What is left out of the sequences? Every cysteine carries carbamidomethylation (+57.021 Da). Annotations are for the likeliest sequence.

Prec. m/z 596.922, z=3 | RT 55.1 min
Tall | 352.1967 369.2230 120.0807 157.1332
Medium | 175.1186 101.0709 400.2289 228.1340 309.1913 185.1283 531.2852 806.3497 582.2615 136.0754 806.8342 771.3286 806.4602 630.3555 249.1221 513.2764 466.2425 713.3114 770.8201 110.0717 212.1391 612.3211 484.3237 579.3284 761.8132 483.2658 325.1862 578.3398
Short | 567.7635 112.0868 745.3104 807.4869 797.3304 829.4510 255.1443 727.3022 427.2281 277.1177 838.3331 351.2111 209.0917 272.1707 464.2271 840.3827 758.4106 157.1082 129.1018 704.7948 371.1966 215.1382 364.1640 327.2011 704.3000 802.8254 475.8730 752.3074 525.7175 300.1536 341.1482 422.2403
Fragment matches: -
Plausible peptides: none found

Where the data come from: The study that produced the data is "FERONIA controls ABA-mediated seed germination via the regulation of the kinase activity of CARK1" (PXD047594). The sample was taken from Arabidopsis thaliana. IP pull-down proteins on beads denatured in GdmCl, filter-aided trypsin digestion (10 kDa), C18 stage-tip desalting; nanoLC C18 90 min gradient on Q Exactive HF-X, positive DDA top-20 HCD. Enzyme: trypsin. Fragmentation method: HCD.